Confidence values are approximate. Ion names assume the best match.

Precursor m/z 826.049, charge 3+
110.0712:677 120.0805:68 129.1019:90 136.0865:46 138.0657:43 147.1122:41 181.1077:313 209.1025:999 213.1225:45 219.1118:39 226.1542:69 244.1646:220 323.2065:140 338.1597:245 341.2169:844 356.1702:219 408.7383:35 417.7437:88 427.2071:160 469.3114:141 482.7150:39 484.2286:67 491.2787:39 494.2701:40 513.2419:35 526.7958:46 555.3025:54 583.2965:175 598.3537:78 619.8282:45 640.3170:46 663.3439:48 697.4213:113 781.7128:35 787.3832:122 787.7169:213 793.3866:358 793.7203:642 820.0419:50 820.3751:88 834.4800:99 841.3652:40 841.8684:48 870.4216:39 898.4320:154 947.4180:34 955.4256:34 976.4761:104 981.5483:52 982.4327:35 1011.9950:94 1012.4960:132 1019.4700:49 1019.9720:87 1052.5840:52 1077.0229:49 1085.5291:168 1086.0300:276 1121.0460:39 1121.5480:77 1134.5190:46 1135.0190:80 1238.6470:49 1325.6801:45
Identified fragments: y1+ +K = 147.1122, y2+ +P = 244.1646, y3+ +P = 341.2169, y4+ +K = 469.3114, y5+ +E = 598.3537, y6+ +V = 697.4213, y7+ +H = 834.4800, y7++ = 417.7437, y8+ +F = 981.5483, y8++ = 491.2787, y9+ +A = 1052.5840, y9++ = 526.7958, y11+ +GE = 1238.6470, y11++ = 619.8282, y12+ +S = 1325.6801, y12++ = 663.3439, y18++ = 947.4180, y22++ = 1134.5190, b2+ +HA = 209.1025, b3+ +F = 356.1702, b4+ +A = 427.2071, b5+ +G = 484.2286, b6+ +V = 583.2965, b7+ +G = 640.3170, y1-H2O+ = 129.1019, y2-H2O+ = 226.1542, y3-H2O+ = 323.2065, y7-H2O++ = 408.7383, y18-H3PO4++ = 898.4320, y20-H3PO4++ = 976.4761, y21-H3PO4++ = 1011.9950, y22-H3PO4++ = 1085.5291, y23-H3PO4++ = 1121.0460, b3-H2O+ = 338.1597, b11-H3PO4+ = 982.4327, b18-H3PO4++ = 841.3652, b20-H3PO4++ = 955.4256, b21-H3PO4++ = 1019.4700, a2+ = 181.1077, a6+ = 555.3025, precursor-H3PO4+++ = 793.3866, precursor-H2O+++ = 820.0419, precursor-NH3+++ = 820.3751, internal-AF = 219.1118, internal-HVEK = 494.2701, internal-FHVE = 513.2419, H immonium = 110.0712, F immonium = 120.0805, precursor-H3PO4+++ isotope = 793.7203, b18-H3PO4++ isotope = 841.8684, y21-H3PO4++ isotope = 1012.4960, b21-H3PO4++ isotope = 1019.9720, y22-H3PO4++ isotope = 1086.0300, y23-H3PO4++ isotope = 1121.5480, y22++ isotope = 1135.0190
Top candidate: HAFAGVGS[Phospho]GESASGEAFHVEKPPK - 55%; else HAFAGVGSGES[Phospho]ASGEAFHVEKPPK - 40%
The site of the modification is ambiguous.
Species: Equus caballus | Measured neutral mass: 2475.125 Da

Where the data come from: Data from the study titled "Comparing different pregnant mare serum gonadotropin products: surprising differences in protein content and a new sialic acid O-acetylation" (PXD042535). organism=Equus caballus. Sample details: material: pregnant mare serum gonadotropin product; product: company D. Enzyme: trypsin. Instrument: Q Exactive.